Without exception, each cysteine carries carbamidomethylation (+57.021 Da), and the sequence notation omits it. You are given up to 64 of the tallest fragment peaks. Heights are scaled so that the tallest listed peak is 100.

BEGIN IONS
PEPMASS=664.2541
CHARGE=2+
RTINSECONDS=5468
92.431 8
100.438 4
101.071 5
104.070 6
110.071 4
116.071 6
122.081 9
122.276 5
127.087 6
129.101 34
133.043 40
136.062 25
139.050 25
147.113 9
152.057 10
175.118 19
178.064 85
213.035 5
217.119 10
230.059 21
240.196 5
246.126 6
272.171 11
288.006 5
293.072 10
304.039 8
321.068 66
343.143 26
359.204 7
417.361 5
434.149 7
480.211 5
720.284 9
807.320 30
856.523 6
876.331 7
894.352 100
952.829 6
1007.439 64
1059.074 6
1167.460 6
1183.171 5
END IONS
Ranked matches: {"CCISSCCQPR": "99%"}
Mass error: -0.1 ppm; Matched intensity: 51%; Bonds covered: 7 of 9; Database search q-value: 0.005; Protein's organism: Mus musculus; Neutral mass: 1326.494 Da; Order not shown by the fragments: C6-Q8
What each peak is: 101.07 is Imm-Q; 133.04 is a1; 175.12 is y1; 272.17 is y2; 293.07 is a2; 321.07 is b2; 434.15 is b3; 720.28 is y5; 807.32 is y6; 876.33 is y7-H2O; 894.35 is y7; 1007.44 is y8; 1167.46 is y9

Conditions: Sample: Mus musculus. The study examines diurnal variation of the mouse fecal metaproteome. Feces were collected at several time points of the day (T1–T3) on several days (D1–D3), apparently from several mice, and analysed by shotgun proteomics. Conditions of this sample: material: feces. Proteins were subjected to digestion with trypsin. Instrument = Q Exactive.